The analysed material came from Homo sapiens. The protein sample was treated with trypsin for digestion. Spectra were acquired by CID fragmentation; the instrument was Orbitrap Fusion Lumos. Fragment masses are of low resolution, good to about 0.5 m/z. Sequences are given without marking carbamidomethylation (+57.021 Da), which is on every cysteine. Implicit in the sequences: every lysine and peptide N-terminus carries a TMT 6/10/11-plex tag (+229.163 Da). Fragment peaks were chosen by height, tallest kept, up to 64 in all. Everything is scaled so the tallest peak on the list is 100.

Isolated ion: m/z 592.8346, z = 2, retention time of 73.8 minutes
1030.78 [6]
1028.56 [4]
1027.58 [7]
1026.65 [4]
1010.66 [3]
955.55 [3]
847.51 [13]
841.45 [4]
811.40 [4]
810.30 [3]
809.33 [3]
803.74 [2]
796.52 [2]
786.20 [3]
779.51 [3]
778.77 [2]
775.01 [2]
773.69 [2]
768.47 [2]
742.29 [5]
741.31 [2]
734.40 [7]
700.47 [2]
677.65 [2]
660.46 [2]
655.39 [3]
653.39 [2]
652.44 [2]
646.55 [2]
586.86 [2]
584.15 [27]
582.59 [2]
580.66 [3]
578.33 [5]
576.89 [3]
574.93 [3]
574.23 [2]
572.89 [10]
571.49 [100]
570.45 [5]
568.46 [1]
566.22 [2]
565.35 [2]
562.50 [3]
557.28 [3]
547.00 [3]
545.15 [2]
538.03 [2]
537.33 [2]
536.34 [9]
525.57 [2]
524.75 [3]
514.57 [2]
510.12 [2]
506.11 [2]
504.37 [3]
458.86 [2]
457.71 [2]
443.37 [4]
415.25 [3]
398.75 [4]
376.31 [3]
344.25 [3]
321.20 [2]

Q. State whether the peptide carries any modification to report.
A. No modification to report.

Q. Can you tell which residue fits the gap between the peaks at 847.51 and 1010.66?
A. Observed 163.15, residue mass 163.06, matched to tyrosine (Y).

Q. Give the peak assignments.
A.
- 841.45: y7
- 344.25: b1 +N
- 443.37: b2 +V
- 734.40: b5 +FSG
- 847.51: b6 +I
- 1010.66: b7 +Y
- 321.20: y2-NH3
- 578.33: y5-NH3
- 415.25: a2
- 584.15: precursor-H2O++

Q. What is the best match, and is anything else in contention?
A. NVFSGIYR [0.99]

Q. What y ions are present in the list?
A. y7.